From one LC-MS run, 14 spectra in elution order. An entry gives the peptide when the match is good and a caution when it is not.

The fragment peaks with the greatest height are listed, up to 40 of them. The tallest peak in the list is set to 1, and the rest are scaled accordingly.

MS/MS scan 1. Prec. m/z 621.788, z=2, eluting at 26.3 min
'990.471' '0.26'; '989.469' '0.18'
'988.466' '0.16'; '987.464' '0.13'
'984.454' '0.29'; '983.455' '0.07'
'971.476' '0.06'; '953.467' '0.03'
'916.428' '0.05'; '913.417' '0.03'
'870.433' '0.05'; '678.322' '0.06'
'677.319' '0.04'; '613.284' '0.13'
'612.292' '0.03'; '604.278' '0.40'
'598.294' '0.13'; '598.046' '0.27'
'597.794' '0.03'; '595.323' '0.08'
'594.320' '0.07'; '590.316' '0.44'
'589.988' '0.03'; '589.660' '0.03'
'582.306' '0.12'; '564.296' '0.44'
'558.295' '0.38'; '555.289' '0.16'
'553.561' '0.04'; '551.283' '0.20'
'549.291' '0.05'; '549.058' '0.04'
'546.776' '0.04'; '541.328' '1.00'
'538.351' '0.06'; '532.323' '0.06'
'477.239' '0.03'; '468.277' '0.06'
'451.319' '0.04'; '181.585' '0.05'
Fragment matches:
- 551.283: y5
- 613.284: p-NH3++
- 594.320: b3-H3PO4
- 468.277: b1
- 677.319: y7-H3PO4
Potential peptides:
1. [TMTpro]-YGS[Phospho]SSTTR | 85%
Monoisotopic mass: 1241.5614 Da | Cleavages seen: 2 of 7 | Observed mass: 1241.561 Da | Order not shown by the fragments: G2-S3, S4-R8

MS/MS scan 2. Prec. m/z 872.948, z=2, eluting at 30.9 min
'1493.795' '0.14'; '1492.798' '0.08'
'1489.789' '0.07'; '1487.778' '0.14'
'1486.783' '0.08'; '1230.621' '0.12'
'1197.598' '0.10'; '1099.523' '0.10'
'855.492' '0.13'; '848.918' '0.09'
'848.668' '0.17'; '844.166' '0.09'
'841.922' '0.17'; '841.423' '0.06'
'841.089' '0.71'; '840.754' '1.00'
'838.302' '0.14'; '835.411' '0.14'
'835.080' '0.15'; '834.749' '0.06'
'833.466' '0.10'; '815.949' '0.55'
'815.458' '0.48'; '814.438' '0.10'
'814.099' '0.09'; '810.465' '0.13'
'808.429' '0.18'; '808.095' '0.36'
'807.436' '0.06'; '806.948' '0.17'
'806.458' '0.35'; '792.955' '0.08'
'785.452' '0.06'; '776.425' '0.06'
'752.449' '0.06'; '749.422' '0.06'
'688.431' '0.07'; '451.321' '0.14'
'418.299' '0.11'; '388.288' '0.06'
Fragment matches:
- 451.321: y1
- 418.299: b1
Potential peptides:
1. [TMTpro]-ISNEQS[Phospho]NHK[TMTpro] | 45%
2. [TMTpro]-IS[Phospho]NEQSNHK[TMTpro] | 40%
These differ only in where the modification sits.
Observed mass: 1743.881 Da

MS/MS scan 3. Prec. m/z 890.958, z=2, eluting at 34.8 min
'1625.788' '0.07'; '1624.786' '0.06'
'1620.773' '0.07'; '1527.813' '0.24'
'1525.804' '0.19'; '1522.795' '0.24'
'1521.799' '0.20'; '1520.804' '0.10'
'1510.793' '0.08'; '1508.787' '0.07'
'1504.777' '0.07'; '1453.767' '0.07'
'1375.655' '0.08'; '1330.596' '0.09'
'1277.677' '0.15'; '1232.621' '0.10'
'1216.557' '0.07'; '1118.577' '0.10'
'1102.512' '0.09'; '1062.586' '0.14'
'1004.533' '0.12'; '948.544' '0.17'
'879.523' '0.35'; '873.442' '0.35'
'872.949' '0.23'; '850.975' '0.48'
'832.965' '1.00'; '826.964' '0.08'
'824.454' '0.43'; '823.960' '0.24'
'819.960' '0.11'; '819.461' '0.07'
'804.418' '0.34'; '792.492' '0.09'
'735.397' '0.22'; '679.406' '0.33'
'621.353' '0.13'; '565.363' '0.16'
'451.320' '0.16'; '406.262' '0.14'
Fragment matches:
- 879.523: y5
- 804.418: b5-H3PO4
- 679.406: y3
- 735.397: b4
- 948.544: y6-H3PO4
- 451.320: y1
- 565.363: y2
- 1277.677: y9-H3PO4
- 406.262: b1
- 1062.586: y7-H3PO4
- 621.353: b3
- 1004.533: b7-H3PO4
- 1232.621: b9-H3PO4
- 1118.577: b8-H3PO4
- 1330.596: b9
- 792.492: y4
- 1102.512: b7
- 1375.655: y9
- 1216.557: b8
Potential peptides:
1. [TMTpro]-TSQNS[Phospho]SINNK[TMTpro] | 95%
Monoisotopic mass: 1779.9013 Da | Cleavages seen: 8 of 9 | Observed mass: 1779.901 Da | Order not shown by the fragments: S2-Q3

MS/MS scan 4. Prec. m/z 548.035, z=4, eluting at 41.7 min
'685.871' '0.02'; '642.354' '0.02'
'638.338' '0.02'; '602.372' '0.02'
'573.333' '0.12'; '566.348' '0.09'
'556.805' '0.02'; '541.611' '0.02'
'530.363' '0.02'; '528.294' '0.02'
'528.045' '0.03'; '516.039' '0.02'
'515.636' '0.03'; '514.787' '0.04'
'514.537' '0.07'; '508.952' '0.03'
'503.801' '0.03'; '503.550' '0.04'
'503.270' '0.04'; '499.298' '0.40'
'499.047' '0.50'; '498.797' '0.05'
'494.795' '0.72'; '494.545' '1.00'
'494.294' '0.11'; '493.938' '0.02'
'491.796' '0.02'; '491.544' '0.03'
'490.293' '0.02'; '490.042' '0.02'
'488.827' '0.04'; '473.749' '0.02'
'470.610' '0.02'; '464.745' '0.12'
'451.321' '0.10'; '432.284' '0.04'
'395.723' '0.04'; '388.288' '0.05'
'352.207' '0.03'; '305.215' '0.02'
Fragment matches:
- 573.333: b5++
- 451.321: y1
- 566.348: y2
- 395.723: y4++
- 488.827: b4-H3PO4++
- 432.284: b3-H3PO4++
- 352.207: y3++
- 305.215: tag ion
- 473.749: y6-H3PO4++
Potential peptides:
1. [TMTpro]-K[TMTpro]GS[Phospho]IASS[Phospho]SHDK[TMTpro] | 55%
2. [TMTpro]-K[TMTpro]GS[Phospho]IAS[Phospho]SSHDK[TMTpro] | 25%
3. [TMTpro]-K[TMTpro]GS[Phospho]IASSS[Phospho]HDK[TMTpro] | 10%
These differ only in where the modification sits.
Observed mass: 2188.111 Da

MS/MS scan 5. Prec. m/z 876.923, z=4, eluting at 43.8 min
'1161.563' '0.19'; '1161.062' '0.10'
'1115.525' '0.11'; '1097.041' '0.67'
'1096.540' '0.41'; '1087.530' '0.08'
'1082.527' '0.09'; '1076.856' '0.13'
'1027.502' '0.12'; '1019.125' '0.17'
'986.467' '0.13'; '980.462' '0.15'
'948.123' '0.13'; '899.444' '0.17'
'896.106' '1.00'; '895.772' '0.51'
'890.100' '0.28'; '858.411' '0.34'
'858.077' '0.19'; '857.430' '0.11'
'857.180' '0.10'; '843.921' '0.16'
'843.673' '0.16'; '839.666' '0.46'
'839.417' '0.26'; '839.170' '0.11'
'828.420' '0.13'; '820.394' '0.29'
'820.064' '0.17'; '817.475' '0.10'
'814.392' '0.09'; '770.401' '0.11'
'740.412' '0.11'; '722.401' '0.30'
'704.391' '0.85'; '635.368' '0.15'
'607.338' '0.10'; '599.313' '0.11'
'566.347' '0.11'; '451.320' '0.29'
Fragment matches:
- 896.106: b18+++ M+1
- 1097.041: b14++ M+1
- 895.772: b18+++
- 1096.540: b14++
- 858.411: b17+++ M+1
- 722.401: y4-H3PO4
- 820.394: b16+++ M+1
- 451.320: y1
- 1161.563: b15++ M+1
- 858.077: b17+++
- 899.444: b5
- 820.064: b16+++
- 635.368: y3-H3PO4
- 1027.502: b6
- 770.401: b4
- 566.347: y2
- 1161.062: b15++
- 607.338: b3
- 1087.530: b14-H2O++
Potential peptides:
1. [TMTpro]-TSNYEQSNNTNSK[TMTpro]DEHNISS[Phospho]DK[TMTpro] | 80%
2. [TMTpro]-TSNYEQSNNTNSK[TMTpro]DEHNIS[Phospho]SDK[TMTpro] | 10%
These differ only in where the modification sits.
Observed mass: 3503.663 Da

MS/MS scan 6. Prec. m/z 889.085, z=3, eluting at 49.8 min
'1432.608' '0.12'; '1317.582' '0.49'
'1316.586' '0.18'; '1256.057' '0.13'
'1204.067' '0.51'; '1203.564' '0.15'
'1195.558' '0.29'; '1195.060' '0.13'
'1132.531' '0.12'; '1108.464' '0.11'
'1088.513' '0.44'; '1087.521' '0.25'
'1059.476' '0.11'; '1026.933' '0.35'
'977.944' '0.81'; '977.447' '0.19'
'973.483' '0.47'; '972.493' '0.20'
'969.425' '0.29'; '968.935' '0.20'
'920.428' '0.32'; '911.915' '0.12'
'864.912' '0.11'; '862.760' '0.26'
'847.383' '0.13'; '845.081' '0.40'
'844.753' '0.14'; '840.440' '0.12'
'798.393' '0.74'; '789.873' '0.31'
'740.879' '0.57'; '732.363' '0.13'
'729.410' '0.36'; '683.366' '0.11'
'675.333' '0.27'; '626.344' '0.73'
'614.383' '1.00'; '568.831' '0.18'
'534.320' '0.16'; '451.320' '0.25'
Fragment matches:
- 614.383: y2
- 798.393: b9-H3PO4++
- 626.344: b6-H3PO4++
- 740.879: b8-H3PO4++
- 1088.513: y13-H3PO4++
- 729.410: y3
- 789.873: b8++
- 675.333: b6++
- 451.320: y1
- 1087.521: y6
- 972.493: y5
- 968.935: b11++
- 977.447: b12-H3PO4++
- 1316.586: y8
- 568.831: b5-H3PO4++
- 534.320: b4++
- 847.383: b9++
- 732.363: b7++
- 683.366: b7-H3PO4++
Potential peptides:
1. [TMTpro]-SK[TMTpro]NES[Phospho]DNDDENDYK[TMTpro] | 95%
Monoisotopic mass: 2664.2374 Da | Cleavages seen: 8 of 13 | Observed mass: 2664.233 Da | Order not shown by the fragments: S1-E4, S5-D6, E10-N11

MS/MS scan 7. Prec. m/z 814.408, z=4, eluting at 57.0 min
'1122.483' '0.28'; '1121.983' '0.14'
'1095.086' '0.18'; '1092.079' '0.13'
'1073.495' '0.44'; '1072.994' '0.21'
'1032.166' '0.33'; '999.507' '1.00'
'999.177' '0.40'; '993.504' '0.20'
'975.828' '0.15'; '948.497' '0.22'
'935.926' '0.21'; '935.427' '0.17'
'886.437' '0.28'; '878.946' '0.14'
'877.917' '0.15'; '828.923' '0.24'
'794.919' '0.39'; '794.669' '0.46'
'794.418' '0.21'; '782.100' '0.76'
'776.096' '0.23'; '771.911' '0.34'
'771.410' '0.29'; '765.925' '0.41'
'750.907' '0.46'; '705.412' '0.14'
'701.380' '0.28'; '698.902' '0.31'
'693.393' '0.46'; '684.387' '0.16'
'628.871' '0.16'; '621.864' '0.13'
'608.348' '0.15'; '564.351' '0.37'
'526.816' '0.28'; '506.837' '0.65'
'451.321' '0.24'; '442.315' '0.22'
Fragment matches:
- 506.837: y3++
- 693.393: y6++
- 750.907: y7++
- 1073.495: b14-H3PO4++ M+1
- 564.351: y4++
- 771.911: b9-H3PO4++ M+1
- 771.410: b9-H3PO4++
- 701.380: b7++
- 526.816: b4++
- 886.437: b11-H3PO4++
- 1122.483: b14++ M+1
- 828.923: b10-H3PO4++
- 451.321: y1
- 1072.994: b14-H3PO4++
- 935.926: b11++ M+1
- 935.427: b11++
- 628.871: y5++
- 684.387: y6-H2O++
- 608.348: b5++
- 877.917: b10++
- 1121.983: b14++
Potential peptides:
1. [TMTpro]-EK[TMTpro]GEYGEGT[Phospho]DDEEDK[TMTpro]EK[TMTpro] | 98%
Monoisotopic mass: 3253.6022 Da | Cleavages seen: 9 of 16 | Observed mass: 3253.603 Da | Order not shown by the fragments: E1-E4, G6-E7, G8-D10, K15-E16

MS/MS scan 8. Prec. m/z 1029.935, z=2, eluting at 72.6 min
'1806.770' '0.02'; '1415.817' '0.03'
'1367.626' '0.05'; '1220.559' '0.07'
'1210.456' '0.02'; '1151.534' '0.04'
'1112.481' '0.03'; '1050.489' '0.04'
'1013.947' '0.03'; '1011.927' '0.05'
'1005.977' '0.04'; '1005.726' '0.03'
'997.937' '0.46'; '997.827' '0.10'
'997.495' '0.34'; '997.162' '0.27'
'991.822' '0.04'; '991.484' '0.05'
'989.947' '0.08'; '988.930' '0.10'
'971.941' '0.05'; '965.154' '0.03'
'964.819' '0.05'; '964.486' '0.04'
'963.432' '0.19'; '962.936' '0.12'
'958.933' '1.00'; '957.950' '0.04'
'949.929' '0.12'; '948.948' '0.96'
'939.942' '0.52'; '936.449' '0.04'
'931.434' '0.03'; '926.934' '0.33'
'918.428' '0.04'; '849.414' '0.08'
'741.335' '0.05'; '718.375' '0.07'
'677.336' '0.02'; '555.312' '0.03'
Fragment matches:
- 997.937: p-CH4SO++
- 849.414: b4
- 718.375: b3
- 1220.559: b8-H3PO4
- 741.335: y6
- 1367.626: b9-H3PO4
- 1050.489: b6
- 918.428: b5-H2O
- 1151.534: b7
- 936.449: b5
- 1112.481: y10-H3PO4
- 555.312: b2
- 1210.456: y10
- 677.336: y6-CH4SO
Potential peptides:
1. [TMTpro]-SYYMSNTS[Phospho]FSQM[Oxidation]GR | 85%
Monoisotopic mass: 2057.8549 Da | Cleavages seen: 7 of 13 | Observed mass: 2057.855 Da | Order not shown by the fragments: S1-Y2, F9-R14

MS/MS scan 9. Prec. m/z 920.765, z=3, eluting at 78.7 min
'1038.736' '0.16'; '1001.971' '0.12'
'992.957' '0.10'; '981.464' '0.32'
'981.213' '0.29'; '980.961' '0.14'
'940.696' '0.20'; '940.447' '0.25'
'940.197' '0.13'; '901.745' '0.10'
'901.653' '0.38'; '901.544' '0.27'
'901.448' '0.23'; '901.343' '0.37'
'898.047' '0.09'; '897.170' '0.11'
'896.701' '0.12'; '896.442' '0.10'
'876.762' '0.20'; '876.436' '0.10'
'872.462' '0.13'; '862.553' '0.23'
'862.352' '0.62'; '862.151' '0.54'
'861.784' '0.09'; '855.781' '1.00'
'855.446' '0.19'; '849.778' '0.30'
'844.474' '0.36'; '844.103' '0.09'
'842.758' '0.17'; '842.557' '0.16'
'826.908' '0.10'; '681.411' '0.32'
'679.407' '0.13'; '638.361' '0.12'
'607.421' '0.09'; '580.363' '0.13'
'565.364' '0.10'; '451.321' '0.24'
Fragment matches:
- 451.321: y1
- 679.407: y3
- 565.364: y2
Potential peptides:
1. [TMTpro]-DVENLT[Phospho]YTNSEHT[Phospho]LNNK[TMTpro] | 20%
2. [TMTpro]-DVENLT[Phospho]YTNS[Phospho]EHTLNNK[TMTpro] | 10%
3. [TMTpro]-DVENLTYTNS[Phospho]EHT[Phospho]LNNK[TMTpro] | 5%
4. [TMTpro]-DVENLTY[Phospho]TNSEHT[Phospho]LNNK[TMTpro] | 5%
These differ only in where the modification sits.
Observed mass: 2759.273 Da

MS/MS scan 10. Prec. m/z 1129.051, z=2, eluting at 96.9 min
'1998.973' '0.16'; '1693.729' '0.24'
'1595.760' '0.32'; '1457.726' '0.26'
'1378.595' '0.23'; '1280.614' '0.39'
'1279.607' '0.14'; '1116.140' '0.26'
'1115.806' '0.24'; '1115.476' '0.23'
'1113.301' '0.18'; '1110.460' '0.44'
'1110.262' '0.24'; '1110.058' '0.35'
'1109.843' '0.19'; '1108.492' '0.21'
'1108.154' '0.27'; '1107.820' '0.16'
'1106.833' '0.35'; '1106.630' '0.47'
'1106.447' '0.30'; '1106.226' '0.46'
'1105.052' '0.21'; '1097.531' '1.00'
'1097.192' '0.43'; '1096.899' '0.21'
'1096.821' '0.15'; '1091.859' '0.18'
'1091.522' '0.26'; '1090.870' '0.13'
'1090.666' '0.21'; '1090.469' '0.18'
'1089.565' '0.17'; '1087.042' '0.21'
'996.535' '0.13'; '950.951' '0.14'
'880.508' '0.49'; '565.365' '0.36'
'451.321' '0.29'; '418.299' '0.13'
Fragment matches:
- 880.508: y5
- 565.365: y2
- 451.321: y1
- 1279.607: b9-H3PO4
- 418.299: b1
Potential peptides:
1. [TMTpro]-LSES[Phospho]AENFDSLDNK[TMTpro] | 60%
2. [TMTpro]-LS[Phospho]ESAENFDSLDNK[TMTpro] | 25%
These differ only in where the modification sits.
Observed mass: 2256.087 Da

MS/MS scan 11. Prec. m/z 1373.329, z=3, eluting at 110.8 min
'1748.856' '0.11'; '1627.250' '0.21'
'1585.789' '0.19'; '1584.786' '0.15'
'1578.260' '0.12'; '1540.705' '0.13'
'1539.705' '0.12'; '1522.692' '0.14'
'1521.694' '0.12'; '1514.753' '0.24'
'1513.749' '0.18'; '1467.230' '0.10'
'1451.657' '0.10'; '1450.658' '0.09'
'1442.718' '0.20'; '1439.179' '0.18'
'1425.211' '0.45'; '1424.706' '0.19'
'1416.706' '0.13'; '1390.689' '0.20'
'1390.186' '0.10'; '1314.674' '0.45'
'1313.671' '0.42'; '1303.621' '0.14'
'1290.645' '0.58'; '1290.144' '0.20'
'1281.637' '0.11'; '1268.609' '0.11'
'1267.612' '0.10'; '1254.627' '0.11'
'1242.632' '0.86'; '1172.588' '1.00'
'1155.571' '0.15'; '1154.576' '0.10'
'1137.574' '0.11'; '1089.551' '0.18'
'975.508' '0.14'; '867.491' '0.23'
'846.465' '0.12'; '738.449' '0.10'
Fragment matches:
- 1172.588: b8-H3PO4
- 1242.632: y7
- 1290.645: y19++ M+1
- 1425.211: y22++ M+1
- 1314.674: y8 M+1
- 1313.671: y8
- 1514.753: y10 M+1
- 867.491: y4
- 1442.718: y9
- 1290.144: y19++
- 1585.789: y11 M+1
- 1424.706: y22++
- 1513.749: y10
- 1089.551: b7
- 1584.786: y11
- 975.508: b6
- 1522.692: b11-H2O M+1
- 1540.705: b11 M+1
- 1539.705: b11
- 1521.694: b11-H2O
- 846.465: b5
- 1281.637: y19-NH3++
- 1451.657: b10-H2O M+1
- 738.449: y3
- 1450.658: b10-H2O
Potential peptides:
1. [TMTpro]-NLANEENT[Phospho]PTAPHLIENQYAAEAPYDEWTK[TMTpro] | 90%
Monoisotopic mass: 4116.9603 Da | Cleavages seen: 12 of 29 | Observed mass: 4116.965 Da | Order not shown by the fragments: N1-E5, P9-A11, P12-Y19, P24-D26, W28-K30

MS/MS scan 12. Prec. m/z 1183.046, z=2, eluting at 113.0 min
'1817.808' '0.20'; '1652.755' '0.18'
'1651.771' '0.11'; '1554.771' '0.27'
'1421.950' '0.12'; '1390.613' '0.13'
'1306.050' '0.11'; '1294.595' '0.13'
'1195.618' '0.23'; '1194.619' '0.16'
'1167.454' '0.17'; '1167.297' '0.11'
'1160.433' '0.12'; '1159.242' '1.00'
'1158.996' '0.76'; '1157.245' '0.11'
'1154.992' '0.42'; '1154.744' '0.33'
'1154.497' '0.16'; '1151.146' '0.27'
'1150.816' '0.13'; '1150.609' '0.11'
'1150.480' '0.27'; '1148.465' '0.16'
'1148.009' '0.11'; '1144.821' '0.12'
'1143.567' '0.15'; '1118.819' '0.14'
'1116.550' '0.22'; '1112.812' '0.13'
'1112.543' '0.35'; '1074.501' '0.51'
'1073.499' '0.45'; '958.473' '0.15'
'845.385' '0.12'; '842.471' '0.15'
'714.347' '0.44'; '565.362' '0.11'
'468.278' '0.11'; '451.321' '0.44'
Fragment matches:
- 1074.501: b6 M+1
- 1073.499: b6
- 451.321: y1
- 714.347: b3
- 1195.618: y8-H3PO4 M+1
- 1194.619: y8-H3PO4
- 958.473: b5
- 1390.613: b9
- 845.385: b4
- 468.278: b1
Potential peptides:
1. [TMTpro]-YMDMLDTSEEES[Phospho]VK[TMTpro] | 85%
2. [TMTpro]-YMDMLDTS[Phospho]EEESVK[TMTpro] | 10%
3. [TMTpro]-YMDMLDT[Phospho]SEEESVK[TMTpro] | 5%
These differ only in where the modification sits.
Monoisotopic mass: 2364.0763 Da | Cleavages seen: 7 of 13 | Observed mass: 2364.077 Da | Order not shown by the fragments: M2-D3, T7-E9, E10-V13

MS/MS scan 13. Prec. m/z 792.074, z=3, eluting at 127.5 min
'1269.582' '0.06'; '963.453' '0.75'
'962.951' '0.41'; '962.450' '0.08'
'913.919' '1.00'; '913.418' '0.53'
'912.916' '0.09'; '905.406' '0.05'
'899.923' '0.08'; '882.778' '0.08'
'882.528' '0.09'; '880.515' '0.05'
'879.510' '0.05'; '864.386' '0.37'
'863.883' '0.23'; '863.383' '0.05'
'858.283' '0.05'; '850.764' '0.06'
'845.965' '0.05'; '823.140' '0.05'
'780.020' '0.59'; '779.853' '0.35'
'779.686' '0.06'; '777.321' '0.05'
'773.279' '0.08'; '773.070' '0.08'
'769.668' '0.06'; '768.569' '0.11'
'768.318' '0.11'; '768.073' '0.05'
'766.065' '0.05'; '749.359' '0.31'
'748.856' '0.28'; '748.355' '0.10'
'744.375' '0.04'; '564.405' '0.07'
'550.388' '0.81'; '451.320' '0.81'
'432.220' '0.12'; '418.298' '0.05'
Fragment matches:
- 451.320: y1
- 550.388: y2
- 880.515: y5 M+1
- 418.298: b1
- 879.510: y5
Potential peptides:
1. [TMTpro]-IYY[Phospho]DSIENLDDVVK[TMTpro] | 50%
2. [TMTpro]-IY[Phospho]YDSIENLDDVVK[TMTpro] | 30%
3. [TMTpro]-IYYDS[Phospho]IENLDDVVK[TMTpro] | 10%
These differ only in where the modification sits.
Observed mass: 2373.200 Da

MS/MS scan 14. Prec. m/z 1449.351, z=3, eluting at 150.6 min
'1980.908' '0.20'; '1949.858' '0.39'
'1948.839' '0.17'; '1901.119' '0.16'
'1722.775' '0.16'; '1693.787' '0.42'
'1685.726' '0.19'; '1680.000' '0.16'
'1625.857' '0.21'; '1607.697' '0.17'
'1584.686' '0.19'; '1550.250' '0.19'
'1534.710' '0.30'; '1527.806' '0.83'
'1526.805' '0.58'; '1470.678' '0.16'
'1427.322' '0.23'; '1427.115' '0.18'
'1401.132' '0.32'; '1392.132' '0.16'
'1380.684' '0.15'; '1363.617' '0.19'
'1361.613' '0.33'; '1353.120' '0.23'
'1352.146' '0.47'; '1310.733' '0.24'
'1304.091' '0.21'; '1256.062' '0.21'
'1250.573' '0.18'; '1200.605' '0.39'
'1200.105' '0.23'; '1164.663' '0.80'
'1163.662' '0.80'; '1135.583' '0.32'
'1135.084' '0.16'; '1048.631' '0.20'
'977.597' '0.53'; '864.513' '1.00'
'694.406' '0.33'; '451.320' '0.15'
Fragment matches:
- 864.513: y5
- 1527.806: y11 M+1
- 1164.663: y8 M+1
- 1163.662: y8
- 1526.805: y11
- 977.597: y6
- 1949.858: b13 M+1
- 694.406: y3
- 1135.583: y18++ M+1
- 1310.733: y9
- 1625.857: y12
- 1048.631: y7
- 1363.617: b8
- 1948.839: b13
- 1135.084: y18++
- 451.320: y1
Potential peptides:
1. [Acetyl]-S[Phospho]TK[TMTpro]EETFNNENDIEGNTEEIVDTFDALGLNEK[TMTpro] | 35%
2. [Acetyl]-STK[TMTpro]EET[Phospho]FNNENDIEGNTEEIVDTFDALGLNEK[TMTpro] | 30%
3. [Acetyl]-ST[Phospho]K[TMTpro]EETFNNENDIEGNTEEIVDTFDALGLNEK[TMTpro] | 25%
These differ only in where the modification sits.
Observed mass: 4345.031 Da

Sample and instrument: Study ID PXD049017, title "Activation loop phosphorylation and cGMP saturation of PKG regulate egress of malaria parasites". Species of origin: Plasmodium falciparum 3D7. The study examines how stimulation loop phosphorylation (T695) and cGMP binding regulate the Plasmodium falciparum cGMP-dependent protein kinase PKG during egress. Schizonts from a PKG-GFP control line and rapamycin-treated T695A and T695E mutant lines were synchronised with compound 2, released for 15 minutes, and profiled by TMTpro 18-plex phosphoproteomics. All conditions are mixed in each run. Saponin-lysed schizonts, urea extraction, LysC/trypsin digestion, TMTpro 18-plex labelling, SMOAC (TiO2 and Fe-NTA) phosphopeptide enrichment, high-pH reversed-phase fractionation; nanoLC on 50 cm EASY-Spray column, Orbitrap DDA with HCD MS2 and SPS MS3. Sample details: strain: 3D7; material: schizonts; treatment: compound 2 for 2 h then washout for 15 min; extract: phosphopeptides (SMOAC TiO2 and Fe-NTA), high pH reversed-phase fraction; tmt mix: PKG-GFP control, pkg T695A and pkg T695E lines (rapamycin treated), 3 biological x 2 technical replicates; fraction: 4. Proteins were cut into peptides with trypsin. Mass spectrometer Orbitrap Eclipse, fragmentation CID.